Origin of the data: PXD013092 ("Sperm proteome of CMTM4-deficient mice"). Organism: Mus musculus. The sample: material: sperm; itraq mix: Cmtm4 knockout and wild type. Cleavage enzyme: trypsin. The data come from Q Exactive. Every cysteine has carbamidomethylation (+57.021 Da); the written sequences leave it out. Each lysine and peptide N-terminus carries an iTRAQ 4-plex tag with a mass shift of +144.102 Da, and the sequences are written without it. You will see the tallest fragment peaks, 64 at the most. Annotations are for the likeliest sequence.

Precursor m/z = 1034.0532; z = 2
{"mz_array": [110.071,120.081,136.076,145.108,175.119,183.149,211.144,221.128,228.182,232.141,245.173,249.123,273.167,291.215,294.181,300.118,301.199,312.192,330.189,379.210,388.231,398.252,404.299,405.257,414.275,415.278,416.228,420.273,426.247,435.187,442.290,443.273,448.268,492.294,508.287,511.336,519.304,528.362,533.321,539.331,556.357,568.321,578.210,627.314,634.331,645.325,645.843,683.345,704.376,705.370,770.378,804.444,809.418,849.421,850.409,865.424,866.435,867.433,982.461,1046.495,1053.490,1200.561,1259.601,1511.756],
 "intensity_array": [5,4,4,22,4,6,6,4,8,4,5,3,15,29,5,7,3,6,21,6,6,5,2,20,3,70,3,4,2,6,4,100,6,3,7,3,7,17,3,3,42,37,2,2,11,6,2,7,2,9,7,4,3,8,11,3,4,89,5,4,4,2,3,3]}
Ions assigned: imm F (120.081), imm Y (136.076), tag ion (145.108), internal LP-CO (183.149), internal LP (211.144), internal TF-CO (221.128), a1 (245.173), internal TF (249.123), b1 (273.167), y1 (291.215), internal PLT-H2O (294.181), internal DPS (300.118), internal PLT (312.192), b2 (330.189), y2-NH3 (388.231), y2 (405.257), a3 (415.278), b3-NH3 (426.247), internal TFAD (435.187), b3 (443.273), a4 (528.362), b4-NH3 (539.331), b4 (556.357), y3 (568.321), internal PLTFAD (645.325), y4 (683.345), y5 (770.378), y6-H2O (849.421), y6-NH3 (850.409), y6 (867.433), y7 (982.461), y8 (1053.490), y9 (1200.561), y12 (1511.756)
Likeliest peptide: QGLLPLTFADPSDYNK (99%)
PTMs: only the fixed ones | Theoretical neutral mass: 2066.0928 Da | Share of listed intensity explained: 82% | Backbone bonds with an ion: 13 of 15 | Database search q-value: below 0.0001 | From protein: Aconitate hydratase, mitochondrial (Aco2, Q99KI0) | Protein positions: 702-717 | Order taken from the database: P5-T7